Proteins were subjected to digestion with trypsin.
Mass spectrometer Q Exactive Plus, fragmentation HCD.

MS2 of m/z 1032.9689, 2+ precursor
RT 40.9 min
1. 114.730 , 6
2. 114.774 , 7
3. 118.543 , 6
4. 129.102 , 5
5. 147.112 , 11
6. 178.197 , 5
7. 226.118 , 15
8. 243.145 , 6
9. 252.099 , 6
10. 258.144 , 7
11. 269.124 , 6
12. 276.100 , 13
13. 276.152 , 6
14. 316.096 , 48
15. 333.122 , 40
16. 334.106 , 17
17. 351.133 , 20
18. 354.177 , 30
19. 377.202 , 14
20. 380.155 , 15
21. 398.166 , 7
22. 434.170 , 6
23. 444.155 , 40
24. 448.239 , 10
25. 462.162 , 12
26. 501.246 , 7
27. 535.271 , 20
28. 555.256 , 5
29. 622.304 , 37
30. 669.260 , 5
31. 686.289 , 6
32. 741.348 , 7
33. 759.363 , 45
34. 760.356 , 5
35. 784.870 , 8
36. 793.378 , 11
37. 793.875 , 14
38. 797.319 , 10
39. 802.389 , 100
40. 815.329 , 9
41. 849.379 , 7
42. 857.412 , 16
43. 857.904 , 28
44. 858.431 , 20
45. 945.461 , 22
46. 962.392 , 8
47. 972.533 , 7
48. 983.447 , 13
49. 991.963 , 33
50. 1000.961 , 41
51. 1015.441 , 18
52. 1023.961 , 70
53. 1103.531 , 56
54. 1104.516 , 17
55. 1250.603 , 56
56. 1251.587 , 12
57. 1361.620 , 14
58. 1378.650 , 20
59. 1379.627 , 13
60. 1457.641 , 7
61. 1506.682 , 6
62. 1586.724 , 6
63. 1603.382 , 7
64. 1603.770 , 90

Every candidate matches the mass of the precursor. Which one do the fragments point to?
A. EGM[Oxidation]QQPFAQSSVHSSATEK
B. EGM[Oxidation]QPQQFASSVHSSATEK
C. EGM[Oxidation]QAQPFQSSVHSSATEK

Best fit: B
Matched b and y ions by option: 14 for A, 18 for B and 13 for C.

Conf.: secure, 99%
Annotated peaks: 147.112 -> y1; 276.152 -> y2; 377.202 -> y3; 448.239 -> y4; 535.271 -> y5; 622.304 -> y6; 759.363 -> y7; 858.431 -> y8; 945.461 -> y9; 1103.531 -> y11; 1250.603 -> y12; 1378.650 -> y13; 1603.770 -> y15; 802.389 -> y15++; 334.106 -> b3; 462.162 -> b4; 815.329 -> b7; 962.392 -> b8; 129.102 -> y1-H2O; 258.144 -> y2-H2O; 741.348 -> y7-H2O; 1361.620 -> y13-NH3; 1586.724 -> y15-NH3; 793.378 -> y15-H2O++; 793.875 -> y15-NH3++; 857.412 -> y16-H2O++; 857.904 -> y16-NH3++; 316.096 -> b3-H2O; 398.166 -> b4-CH4SO; 444.155 -> b4-H2O; 669.260 -> b6-H2O; 797.319 -> b7-H2O; 1379.627 -> b13-CH4SO; 434.170 -> a4; 1000.961 -> precursor-CH4SO++; 1023.961 -> precursor-H2O++; 226.118 -> int. QP; 276.100 -> int. M[Oxidation]Q; 333.122 -> int. GM[Oxidation]Q; 354.177 -> int. QPQ; 501.246 -> int. PQQF